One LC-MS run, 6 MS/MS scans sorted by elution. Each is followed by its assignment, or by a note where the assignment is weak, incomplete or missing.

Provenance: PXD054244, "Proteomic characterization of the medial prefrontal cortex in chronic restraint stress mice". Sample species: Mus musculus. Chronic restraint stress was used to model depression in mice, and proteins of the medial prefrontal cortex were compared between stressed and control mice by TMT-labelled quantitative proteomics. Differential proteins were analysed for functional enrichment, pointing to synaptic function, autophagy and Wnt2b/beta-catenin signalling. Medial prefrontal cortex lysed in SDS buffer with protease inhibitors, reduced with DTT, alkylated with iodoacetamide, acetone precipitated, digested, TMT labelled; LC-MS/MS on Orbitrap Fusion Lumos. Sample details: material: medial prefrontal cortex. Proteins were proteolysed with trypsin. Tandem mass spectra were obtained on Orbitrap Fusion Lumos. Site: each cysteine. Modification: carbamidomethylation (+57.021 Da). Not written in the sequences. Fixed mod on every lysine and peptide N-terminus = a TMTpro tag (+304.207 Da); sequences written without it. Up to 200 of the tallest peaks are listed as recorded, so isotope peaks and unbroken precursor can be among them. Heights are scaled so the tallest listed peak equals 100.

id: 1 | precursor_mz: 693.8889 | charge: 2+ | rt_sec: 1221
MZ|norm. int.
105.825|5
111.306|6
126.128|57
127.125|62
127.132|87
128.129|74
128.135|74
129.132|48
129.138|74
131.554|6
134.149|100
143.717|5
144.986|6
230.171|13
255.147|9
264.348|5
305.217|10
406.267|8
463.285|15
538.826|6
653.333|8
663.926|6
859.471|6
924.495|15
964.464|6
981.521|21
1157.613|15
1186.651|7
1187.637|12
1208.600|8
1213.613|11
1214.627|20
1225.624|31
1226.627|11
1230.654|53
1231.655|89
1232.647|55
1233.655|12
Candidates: no reliable match

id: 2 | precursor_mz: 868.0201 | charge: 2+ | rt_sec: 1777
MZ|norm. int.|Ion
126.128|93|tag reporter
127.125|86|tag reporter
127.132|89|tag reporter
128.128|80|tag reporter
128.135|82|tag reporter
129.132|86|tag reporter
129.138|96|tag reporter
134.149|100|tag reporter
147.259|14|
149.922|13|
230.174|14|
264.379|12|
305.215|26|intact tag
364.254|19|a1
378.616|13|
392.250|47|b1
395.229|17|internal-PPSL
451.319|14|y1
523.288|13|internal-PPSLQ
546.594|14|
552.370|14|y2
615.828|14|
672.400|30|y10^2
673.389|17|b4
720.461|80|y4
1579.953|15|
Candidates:
- SPPSLQTPATK - fairly confident

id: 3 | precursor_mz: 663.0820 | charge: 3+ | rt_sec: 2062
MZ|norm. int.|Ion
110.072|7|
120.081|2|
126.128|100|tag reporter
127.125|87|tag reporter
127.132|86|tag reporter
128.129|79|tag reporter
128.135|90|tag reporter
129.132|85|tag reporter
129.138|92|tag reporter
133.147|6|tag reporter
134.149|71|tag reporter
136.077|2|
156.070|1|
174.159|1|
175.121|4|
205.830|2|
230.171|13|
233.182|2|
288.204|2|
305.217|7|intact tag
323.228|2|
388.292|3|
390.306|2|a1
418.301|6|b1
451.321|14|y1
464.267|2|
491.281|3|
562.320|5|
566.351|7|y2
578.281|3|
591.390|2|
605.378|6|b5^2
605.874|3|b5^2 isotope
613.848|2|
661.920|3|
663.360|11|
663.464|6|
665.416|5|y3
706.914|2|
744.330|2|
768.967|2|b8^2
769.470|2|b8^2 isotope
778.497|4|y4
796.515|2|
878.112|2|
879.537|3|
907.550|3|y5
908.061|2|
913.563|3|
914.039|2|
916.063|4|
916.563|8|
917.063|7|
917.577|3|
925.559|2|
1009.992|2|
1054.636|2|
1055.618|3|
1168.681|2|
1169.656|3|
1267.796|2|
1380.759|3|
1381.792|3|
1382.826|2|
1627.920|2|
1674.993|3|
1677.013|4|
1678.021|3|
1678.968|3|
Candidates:
- LTKEEIVDK - fairly confident

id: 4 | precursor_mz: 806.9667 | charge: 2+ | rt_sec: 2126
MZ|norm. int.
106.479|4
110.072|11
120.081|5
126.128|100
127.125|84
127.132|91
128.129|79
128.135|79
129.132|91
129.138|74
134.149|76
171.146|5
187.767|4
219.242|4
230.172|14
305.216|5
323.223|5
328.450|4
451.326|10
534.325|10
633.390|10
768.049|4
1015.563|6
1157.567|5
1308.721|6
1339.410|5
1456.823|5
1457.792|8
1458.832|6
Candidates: unknown

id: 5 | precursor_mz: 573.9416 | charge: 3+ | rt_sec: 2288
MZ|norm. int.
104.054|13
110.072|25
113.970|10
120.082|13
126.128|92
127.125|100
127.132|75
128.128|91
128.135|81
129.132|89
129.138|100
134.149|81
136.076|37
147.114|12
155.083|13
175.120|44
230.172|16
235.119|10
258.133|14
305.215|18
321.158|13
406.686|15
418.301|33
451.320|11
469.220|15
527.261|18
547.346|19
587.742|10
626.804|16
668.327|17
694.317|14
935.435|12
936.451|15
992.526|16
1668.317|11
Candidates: unassigned

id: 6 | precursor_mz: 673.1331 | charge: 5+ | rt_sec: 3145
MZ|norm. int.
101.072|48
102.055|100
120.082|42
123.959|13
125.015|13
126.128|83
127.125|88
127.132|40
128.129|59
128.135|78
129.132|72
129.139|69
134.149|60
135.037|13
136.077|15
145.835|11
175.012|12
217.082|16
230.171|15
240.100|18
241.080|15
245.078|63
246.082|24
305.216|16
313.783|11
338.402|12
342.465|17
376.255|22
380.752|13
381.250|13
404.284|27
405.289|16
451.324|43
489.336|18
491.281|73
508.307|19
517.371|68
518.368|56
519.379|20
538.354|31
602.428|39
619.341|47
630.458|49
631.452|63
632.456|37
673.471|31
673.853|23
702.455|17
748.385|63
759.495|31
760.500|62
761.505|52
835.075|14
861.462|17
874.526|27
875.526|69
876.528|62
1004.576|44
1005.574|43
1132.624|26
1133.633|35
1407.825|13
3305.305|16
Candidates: none found